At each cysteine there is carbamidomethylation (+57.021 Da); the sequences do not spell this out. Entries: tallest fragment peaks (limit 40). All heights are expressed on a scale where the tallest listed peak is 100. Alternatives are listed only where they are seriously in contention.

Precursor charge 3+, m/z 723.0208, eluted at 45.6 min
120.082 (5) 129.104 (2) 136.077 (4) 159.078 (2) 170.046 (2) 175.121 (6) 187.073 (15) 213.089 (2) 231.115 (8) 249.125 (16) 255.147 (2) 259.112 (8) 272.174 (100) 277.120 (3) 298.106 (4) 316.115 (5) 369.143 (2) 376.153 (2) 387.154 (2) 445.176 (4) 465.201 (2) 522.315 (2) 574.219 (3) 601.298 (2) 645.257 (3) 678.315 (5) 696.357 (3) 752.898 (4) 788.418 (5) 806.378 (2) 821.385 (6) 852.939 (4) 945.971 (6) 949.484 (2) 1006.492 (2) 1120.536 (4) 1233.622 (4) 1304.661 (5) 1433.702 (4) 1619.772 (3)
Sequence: EFGEEALN[Deamidated]SLQKTSAEKRE (prob. 50%) or EFGEEALNSLQ[Deamidated]KTSAEKRE (prob. 35%)
Protein: ADP-ribose pyrophosphatase, mitochondrial (NUDT9, Q9BW91)
Protein positions: 230-248
Organism: Homo sapiens
Neutral mass: 2166.041 Da
Assignments for the first candidate:
120.082 (5) [immonium F] 129.104 (2) [?] 136.077 (4) [?] 159.078 (2) [?] 170.046 (2) [?] 175.121 (6) [?] 187.073 (15) [?] 213.089 (2) [?] 231.115 (8) [?] 249.125 (16) [a2+] 255.147 (2) [?] 259.112 (8) [?] 272.174 (100) [?] 277.120 (3) [b2+] 298.106 (4) [?] 316.115 (5) [GEE internal] 369.143 (2) [?] 376.153 (2) [?] 387.154 (2) [?] 445.176 (4) [?] 465.201 (2) [?] 522.315 (2) [?] 574.219 (3) [?] 601.298 (2) [?] 645.257 (3) [?] 678.315 (5) [?] 696.357 (3) [y12++] 752.898 (4) [y13++] 788.418 (5) [y14++] 806.378 (2) [?] 821.385 (6) [?] 852.939 (4) [y15++] 945.971 (6) [y17++] 949.484 (2) [?] 1006.492 (2) [?] 1120.536 (4) [?] 1233.622 (4) [?] 1304.661 (5) [?] 1433.702 (4) [?] 1619.772 (3) [?]

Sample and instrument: Organism(s): Homo sapiens. MS2 fragmentation method: HCD.